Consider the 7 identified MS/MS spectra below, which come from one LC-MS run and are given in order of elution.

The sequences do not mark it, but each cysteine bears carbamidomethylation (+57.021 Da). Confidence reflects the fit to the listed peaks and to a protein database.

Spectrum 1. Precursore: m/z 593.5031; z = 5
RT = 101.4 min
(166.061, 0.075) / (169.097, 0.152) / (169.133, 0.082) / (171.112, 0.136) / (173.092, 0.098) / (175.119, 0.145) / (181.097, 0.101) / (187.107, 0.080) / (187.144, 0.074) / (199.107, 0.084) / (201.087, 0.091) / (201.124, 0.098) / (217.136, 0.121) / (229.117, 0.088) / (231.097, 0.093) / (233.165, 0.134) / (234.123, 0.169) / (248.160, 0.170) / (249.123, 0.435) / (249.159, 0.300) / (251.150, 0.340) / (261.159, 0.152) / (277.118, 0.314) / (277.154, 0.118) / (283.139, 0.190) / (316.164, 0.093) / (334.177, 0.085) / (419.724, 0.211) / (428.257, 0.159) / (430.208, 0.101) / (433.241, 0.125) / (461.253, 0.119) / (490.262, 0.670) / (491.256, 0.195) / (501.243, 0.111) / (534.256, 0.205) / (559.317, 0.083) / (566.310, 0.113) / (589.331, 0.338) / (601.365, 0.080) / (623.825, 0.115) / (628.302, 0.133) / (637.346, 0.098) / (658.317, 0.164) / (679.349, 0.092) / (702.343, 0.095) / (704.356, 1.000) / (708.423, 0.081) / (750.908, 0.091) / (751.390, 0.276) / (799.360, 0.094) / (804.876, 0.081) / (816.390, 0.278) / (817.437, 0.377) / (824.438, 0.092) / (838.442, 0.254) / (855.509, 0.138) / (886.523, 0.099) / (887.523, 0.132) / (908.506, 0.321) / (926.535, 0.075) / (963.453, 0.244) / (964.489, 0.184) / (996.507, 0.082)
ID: LHPAFANLTEAEM[Oxidation]IKDGLSAPLHSGAEK
Probability correct: 90%
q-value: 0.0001; Taxon: Ruegeria pomeroyi
Peak annotations: 628.302 -> y6, 838.442 -> y8, 419.724 -> y8 2+, 996.507 -> y10, 251.150 -> b2, 566.310 -> b5, 637.346 -> b6, 751.390 -> b7
Probable second peptide in the scan: LYGAEPANFLDVGGGATK (3+, m/z 593.97): 248.160 -> y2, 277.154 -> b2, 334.177 -> b3, 433.241 -> y5, 490.262 -> y6, 534.256 -> b5, 589.331 -> y7, 702.343 -> b7, 704.356 -> y8, 816.390 -> b8, 817.437 -> y9, 963.453 -> b9

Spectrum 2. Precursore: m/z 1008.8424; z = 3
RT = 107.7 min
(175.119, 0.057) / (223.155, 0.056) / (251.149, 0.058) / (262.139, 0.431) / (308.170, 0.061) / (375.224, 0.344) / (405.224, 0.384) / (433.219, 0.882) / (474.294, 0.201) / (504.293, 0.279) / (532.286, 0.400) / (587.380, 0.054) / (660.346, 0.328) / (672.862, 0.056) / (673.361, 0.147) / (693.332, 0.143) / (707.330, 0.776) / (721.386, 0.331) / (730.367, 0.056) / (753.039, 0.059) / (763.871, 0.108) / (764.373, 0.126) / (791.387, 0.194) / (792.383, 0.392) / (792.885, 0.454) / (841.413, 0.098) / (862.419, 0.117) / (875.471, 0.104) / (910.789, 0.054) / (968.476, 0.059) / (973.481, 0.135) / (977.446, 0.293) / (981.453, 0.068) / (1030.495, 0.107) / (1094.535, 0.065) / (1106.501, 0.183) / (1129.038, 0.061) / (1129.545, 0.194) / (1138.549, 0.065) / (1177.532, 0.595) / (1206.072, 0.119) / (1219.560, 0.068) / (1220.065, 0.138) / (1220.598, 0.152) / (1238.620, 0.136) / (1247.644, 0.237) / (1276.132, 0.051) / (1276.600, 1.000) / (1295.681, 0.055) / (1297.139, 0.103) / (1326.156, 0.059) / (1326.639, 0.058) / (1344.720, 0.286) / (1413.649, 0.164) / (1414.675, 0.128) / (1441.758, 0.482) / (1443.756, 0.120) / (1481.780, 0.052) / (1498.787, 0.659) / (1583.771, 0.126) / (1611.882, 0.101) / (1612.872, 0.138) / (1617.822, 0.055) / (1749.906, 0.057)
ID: [Gln->pyro-Glu]-QALHVQMADEAVHIGPPPANQSYIVIDK
Probability correct: 99%
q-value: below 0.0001; Taxon: Ruegeria pomeroyi
Peak annotations: 262.139 -> y2, 375.224 -> y3, 474.294 -> y4, 587.380 -> y5, 1247.644 -> y11, 1344.720 -> y12, 672.862 -> y12 2+, 1441.758 -> y13, 721.386 -> y13 2+, 1498.787 -> y14, 1611.882 -> y15, 433.219 -> b4, 532.286 -> b5, 660.346 -> b6, 791.387 -> b7, 862.419 -> b8, 977.446 -> b9, 1106.501 -> b10, 1177.532 -> b11, 1276.600 -> b12, 1413.649 -> b13, 707.330 -> b13 2+, 763.871 -> b14 2+, 1583.771 -> b15, 792.383 -> b15 2+, 973.481 -> b19 2+, 1030.495 -> b20 2+, 1094.535 -> b21 2+, 1219.560 -> b23 2+, 1276.132 -> b24 2+, 1481.780 -> y14-NH3, 1238.620 -> y23-NH3 2+, 1129.038 -> b22-H2O 2+, 1129.545 -> b22-NH3 2+, 405.224 -> a4, 504.293 -> a5, 223.155 -> LH-CO internal, 251.149 -> LH internal, 308.170 -> AVH internal, 764.373 -> b14 2+ 13C, 792.885 -> b15 2+ 13C, 1220.065 -> b23 2+ 13C, 1612.872 -> y15 13C

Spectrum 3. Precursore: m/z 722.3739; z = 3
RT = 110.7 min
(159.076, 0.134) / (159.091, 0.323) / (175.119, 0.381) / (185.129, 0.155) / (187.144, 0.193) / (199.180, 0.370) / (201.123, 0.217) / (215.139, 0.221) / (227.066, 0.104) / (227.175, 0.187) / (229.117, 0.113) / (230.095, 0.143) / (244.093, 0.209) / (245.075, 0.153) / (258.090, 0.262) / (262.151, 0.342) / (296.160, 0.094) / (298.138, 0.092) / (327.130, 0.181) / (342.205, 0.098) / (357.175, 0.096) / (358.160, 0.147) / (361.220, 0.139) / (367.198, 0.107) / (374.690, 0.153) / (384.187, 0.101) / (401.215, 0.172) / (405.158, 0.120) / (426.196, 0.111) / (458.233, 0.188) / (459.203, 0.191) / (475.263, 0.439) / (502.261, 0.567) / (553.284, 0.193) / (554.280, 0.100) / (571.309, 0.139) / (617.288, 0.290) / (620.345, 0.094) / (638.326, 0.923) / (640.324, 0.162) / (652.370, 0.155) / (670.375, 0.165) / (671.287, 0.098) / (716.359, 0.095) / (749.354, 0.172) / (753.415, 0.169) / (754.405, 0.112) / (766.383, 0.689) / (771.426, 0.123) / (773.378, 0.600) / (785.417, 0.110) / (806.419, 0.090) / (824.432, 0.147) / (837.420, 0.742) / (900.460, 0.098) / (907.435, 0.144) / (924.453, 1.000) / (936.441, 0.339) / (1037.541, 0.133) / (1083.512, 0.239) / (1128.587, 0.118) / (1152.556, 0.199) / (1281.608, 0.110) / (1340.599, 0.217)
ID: LLDQTVTLEDLSAQYNVSR
Probability correct: 99%
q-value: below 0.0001; Taxon: Ruegeria pomeroyi
Peak annotations: 175.119 -> y1, 262.151 -> y2, 361.220 -> y3, 475.263 -> y4, 638.326 -> y5, 766.383 -> y6, 837.420 -> y7, 924.453 -> y8, 1037.541 -> y9, 1152.556 -> y10, 1281.608 -> y11, 227.175 -> b2, 342.205 -> b3, 571.309 -> b5, 670.375 -> b6, 771.426 -> b7, 1128.587 -> b10, 458.233 -> y4-NH3, 749.354 -> y6-NH3, 374.690 -> y6-H2O 2+, 907.435 -> y8-NH3, 554.280 -> b5-NH3, 652.370 -> b6-H2O, 753.415 -> b7-H2O, 754.405 -> b7-NH3, 199.180 -> a2, 159.076 -> SA internal, 187.144 -> TL-CO internal, 201.123 -> TV internal, 215.139 -> TL internal, 227.066 -> ED-H2O internal, 229.117 -> LD internal, 244.093 -> DQ internal, 245.075 -> ED internal, 357.175 -> LDQ internal, 358.160 -> LED internal
Probable second peptide in the scan: IASPPTAWPCFYGVDTPER (3+, m/z 722.01): 185.129 -> b2, 401.215 -> y3, 502.261 -> y4, 617.288 -> y5, 716.359 -> y6, 773.378 -> y7, 824.432 -> b8, 936.441 -> y8, 1083.512 -> y9, 1340.599 -> y11

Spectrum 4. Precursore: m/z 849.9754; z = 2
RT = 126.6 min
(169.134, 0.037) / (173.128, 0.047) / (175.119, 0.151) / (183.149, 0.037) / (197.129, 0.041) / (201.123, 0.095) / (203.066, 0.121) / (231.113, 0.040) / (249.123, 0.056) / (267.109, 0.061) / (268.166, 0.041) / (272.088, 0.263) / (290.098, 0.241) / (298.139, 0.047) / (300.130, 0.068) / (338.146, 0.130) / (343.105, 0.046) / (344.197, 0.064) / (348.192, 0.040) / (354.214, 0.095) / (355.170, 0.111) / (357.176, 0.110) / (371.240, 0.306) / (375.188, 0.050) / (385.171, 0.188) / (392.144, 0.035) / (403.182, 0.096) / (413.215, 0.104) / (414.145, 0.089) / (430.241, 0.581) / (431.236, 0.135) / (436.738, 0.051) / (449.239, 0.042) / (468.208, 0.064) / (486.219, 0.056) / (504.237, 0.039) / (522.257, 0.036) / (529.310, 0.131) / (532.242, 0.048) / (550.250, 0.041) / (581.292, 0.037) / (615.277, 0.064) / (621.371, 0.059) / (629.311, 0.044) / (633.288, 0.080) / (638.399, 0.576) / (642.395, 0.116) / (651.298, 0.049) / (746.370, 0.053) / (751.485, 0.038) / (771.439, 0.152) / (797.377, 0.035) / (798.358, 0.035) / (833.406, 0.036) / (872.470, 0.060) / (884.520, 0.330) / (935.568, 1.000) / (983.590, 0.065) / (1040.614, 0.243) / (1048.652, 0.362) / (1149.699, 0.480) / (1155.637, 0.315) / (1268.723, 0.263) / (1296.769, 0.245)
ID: SDSLFTLSPIPGIPVR
Probability correct: 99%
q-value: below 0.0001; Taxon: Ruegeria pomeroyi
Peak annotations: 175.119 -> y1, 371.240 -> y3, 638.399 -> y6, 751.485 -> y7, 935.568 -> y9, 1048.652 -> y10, 1149.699 -> y11, 1296.769 -> y12, 203.066 -> b2, 290.098 -> b3, 403.182 -> b4, 550.250 -> b5, 651.298 -> b6, 354.214 -> y3-NH3, 621.371 -> y6-NH3, 272.088 -> b3-H2O, 385.171 -> b4-H2O, 532.242 -> b5-H2O, 633.288 -> b6-H2O, 746.370 -> b7-H2O, 833.406 -> b8-H2O, 375.188 -> a4, 522.257 -> a5, 169.134 -> PV-CO internal, 173.128 -> SL-CO internal, 197.129 -> PV internal, 201.123 -> SL internal, 231.113 -> FT-H2O internal, 249.123 -> FT internal, 268.166 -> IPG internal, 348.192 -> SLF internal, 449.239 -> SLFT internal
Probable second peptide in the scan: AGNGMLDGVLELVPSAR (2+, m/z 849.94): 300.130 -> b4, 430.241 -> y4, 529.310 -> y5, 642.395 -> y6, 771.439 -> y7, 884.520 -> y8, 983.590 -> y9, 1040.614 -> y10, 1155.637 -> y11, 1268.723 -> y12

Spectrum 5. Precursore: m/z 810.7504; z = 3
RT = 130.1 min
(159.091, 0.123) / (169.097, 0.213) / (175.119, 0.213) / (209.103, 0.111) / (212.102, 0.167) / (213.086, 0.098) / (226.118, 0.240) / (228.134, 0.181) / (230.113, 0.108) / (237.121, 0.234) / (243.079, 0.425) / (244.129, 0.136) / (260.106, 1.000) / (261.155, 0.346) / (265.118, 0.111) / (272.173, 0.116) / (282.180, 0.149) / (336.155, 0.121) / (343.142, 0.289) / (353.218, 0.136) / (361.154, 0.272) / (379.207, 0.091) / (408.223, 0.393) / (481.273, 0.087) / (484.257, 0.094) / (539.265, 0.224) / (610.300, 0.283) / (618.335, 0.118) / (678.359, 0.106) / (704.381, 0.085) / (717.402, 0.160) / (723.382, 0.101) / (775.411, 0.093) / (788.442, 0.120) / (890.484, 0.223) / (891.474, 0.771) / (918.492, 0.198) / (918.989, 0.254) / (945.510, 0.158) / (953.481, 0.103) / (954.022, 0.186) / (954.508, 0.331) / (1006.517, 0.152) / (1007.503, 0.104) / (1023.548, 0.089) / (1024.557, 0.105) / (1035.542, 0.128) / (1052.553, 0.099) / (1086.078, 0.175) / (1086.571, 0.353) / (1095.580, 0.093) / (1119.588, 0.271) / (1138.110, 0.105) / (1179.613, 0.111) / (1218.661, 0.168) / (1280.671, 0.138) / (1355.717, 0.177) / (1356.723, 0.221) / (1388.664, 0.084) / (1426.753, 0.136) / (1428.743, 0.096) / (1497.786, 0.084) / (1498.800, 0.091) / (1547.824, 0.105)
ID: MQTYAGPALAAHVIDPAIAMFNK
Probability correct: 99%
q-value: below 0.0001; Taxon: Ruegeria pomeroyi
Peak annotations: 261.155 -> y2, 408.223 -> y3, 539.265 -> y4, 610.300 -> y5, 723.382 -> y6, 891.474 -> y8, 1119.588 -> y10, 1218.661 -> y11, 1355.717 -> y12, 678.359 -> y12 2+, 1426.753 -> y13, 1497.786 -> y14, 918.492 -> y18 2+, 954.022 -> y19 2+, 1035.542 -> y20 2+, 1086.078 -> y21 2+, 260.106 -> b2, 361.154 -> b3, 244.129 -> y2-NH3, 945.510 -> y19-NH3 2+, 243.079 -> b2-NH3, 343.142 -> b3-H2O, 169.097 -> PA internal, 209.103 -> AH internal, 212.102 -> QT-H2O internal, 213.086 -> DP internal, 226.118 -> AGP internal, 230.113 -> QT internal, 237.121 -> TY-CO internal, 265.118 -> TY internal, 282.180 -> PAL internal, 336.155 -> TYA internal, 353.218 -> PALA internal, 379.207 -> AAHV internal, 484.257 -> PAIAM internal, 918.989 -> y18 2+ 13C, 1086.571 -> y21 2+ 13C, 1356.723 -> y12 13C, 1498.800 -> y14 13C

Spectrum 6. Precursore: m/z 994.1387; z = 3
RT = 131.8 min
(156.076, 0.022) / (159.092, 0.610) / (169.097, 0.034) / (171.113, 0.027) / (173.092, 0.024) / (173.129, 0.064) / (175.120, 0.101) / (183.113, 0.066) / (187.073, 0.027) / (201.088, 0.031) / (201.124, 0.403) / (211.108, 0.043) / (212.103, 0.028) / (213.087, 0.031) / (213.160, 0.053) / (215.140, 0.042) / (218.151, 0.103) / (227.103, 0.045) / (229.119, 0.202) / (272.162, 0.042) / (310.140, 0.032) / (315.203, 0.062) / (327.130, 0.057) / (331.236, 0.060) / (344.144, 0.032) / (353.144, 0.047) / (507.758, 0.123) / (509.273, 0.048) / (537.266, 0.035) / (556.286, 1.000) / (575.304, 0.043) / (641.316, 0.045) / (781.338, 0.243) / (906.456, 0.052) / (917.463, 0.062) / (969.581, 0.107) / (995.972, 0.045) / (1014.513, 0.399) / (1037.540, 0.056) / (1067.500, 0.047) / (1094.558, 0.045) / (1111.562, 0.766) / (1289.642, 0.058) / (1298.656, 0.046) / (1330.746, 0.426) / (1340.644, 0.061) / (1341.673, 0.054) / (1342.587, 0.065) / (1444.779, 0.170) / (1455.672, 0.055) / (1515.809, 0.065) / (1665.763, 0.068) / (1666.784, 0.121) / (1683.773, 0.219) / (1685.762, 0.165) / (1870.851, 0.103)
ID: EVLSGMGLHLGMDVEDWPPDNIEDLAK
Probability correct: 90%
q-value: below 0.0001; Taxon: Ruegeria pomeroyi
Peak annotations: 218.151 -> y2, 331.236 -> y3, 575.304 -> y5, 917.463 -> y8, 1014.513 -> y9, 507.758 -> y9 2+, 1111.562 -> y10, 556.286 -> y10 2+, 229.119 -> b2, 1037.540 -> b10, 1094.558 -> b11, 1340.644 -> b13, 1683.773 -> b16, 211.108 -> b2-H2O, 906.456 -> b9-H2O, 1665.763 -> b16-H2O, 201.124 -> a2, 171.113 -> GL internal, 213.087 -> PD internal, 213.160 -> VL internal, 310.140 -> PPD internal, 327.130 -> PDN internal, 344.144 -> DVE internal, 537.266 -> PPDNI internal, 159.092 -> immonium W

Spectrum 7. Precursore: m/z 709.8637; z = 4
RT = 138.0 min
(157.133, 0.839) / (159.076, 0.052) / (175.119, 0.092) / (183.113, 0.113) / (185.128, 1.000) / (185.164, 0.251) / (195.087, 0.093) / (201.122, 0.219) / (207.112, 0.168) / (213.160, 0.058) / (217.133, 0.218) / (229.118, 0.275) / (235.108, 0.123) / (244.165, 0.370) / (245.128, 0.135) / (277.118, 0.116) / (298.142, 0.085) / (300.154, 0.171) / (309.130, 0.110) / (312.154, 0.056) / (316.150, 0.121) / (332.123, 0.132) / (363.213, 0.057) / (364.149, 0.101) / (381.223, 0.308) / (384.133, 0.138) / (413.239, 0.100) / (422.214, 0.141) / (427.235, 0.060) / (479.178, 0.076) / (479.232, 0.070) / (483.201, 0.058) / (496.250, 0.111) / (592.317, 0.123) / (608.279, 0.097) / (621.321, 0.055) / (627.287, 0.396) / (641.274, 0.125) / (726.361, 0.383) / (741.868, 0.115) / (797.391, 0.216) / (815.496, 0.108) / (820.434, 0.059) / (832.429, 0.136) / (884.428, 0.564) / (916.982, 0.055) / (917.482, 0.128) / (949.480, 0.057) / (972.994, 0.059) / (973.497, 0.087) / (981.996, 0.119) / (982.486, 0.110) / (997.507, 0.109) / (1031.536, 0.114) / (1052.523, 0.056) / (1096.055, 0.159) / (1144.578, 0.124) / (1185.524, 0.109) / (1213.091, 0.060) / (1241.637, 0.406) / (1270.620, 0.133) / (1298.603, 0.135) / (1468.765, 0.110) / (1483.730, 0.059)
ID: IALDSFEVEGIGHNLPFLSAVMDHPK
Probability correct: 99%
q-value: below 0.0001; Taxon: Ruegeria pomeroyi
Peak annotations: 244.165 -> y2, 381.223 -> y3, 496.250 -> y4, 627.287 -> y5, 726.361 -> y6, 797.391 -> y7, 884.428 -> y8, 997.507 -> y9, 1144.578 -> y10, 1241.637 -> y11, 621.321 -> y11 2+, 1468.765 -> y13, 916.982 -> y17 2+, 185.128 -> b2, 413.239 -> b4, 741.868 -> b14 2+, 363.213 -> y3-H2O, 479.232 -> y4-NH3, 972.994 -> y18-NH3 2+, 157.133 -> a2, 159.076 -> SA internal, 183.113 -> LS-H2O internal, 195.087 -> GH internal, 201.122 -> LS internal, 207.112 -> SF-CO internal, 217.133 -> PF-CO internal, 229.118 -> LD internal, 235.108 -> SF internal, 245.128 -> PF internal, 277.118 -> FE internal, 298.142 -> LDS-H2O internal, 300.154 -> ALD internal, 309.130 -> GHN internal, 316.150 -> LDS internal, 364.149 -> SFE internal, 384.133 -> MDH internal, 422.214 -> IGHN internal, 479.178 -> DSFE internal, 483.201 -> VMDH internal, 973.497 -> y18-NH3 2+ 13C

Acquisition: Organisms in this study: Alteromonas macleodii and Ruegeria pomeroyi DSS-3. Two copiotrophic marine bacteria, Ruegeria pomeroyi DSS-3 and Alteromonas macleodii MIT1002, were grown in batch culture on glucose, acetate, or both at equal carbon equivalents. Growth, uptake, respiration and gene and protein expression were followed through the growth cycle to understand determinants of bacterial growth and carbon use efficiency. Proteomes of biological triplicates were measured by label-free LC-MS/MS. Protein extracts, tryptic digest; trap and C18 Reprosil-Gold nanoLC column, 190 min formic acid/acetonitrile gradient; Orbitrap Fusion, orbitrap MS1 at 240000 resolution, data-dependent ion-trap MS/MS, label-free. Sample details: strain: DSS-3; material: cells; medium: acetate. Digestion protease: trypsin. Instrument of acquisition: Orbitrap Fusion.